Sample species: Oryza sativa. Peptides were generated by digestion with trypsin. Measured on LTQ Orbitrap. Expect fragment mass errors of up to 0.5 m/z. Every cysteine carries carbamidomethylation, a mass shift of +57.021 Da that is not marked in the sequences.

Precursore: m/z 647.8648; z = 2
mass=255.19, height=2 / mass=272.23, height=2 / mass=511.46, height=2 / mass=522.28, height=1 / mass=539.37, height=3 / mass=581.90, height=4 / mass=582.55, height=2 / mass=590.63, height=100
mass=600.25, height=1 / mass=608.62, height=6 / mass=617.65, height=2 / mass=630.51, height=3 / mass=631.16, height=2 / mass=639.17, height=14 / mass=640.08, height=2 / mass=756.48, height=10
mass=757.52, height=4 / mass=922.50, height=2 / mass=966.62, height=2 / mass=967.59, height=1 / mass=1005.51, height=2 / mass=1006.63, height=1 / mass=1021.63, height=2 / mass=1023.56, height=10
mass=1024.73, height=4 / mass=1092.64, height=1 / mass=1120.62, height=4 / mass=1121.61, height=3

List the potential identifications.
  DRGPLPASQVVR [confident, 99%]

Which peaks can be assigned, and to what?
255.19: b2-NH3, 272.23: b2, 522.28: b5-NH3, 539.37: b5, 590.63: y11(2+), 639.17: precursor-H2O(2+), 756.48: y7, 757.52: y7 M+1, 922.50: b9, 966.62: y9, 967.59: y9 M+1, 1005.51: y10-H2O, 1021.63: b10, 1023.56: y10, 1024.73: y10 M+1, 1120.62: b11, 1121.61: b11 M+1

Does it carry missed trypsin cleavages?
1, C-terminal to R2.

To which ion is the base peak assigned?
Assignment for m/z 590.63: y11(2+), i.e. the last 11 residues (RGPLPASQVVR), charge 2+.

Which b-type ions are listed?
b2, b5, b9, b10 and b11.

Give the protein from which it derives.
DUF3700 domain-containing protein (OSJNBb0036F07.11, Q84MQ0), residues 199 to 210 (shared; other genes: 2).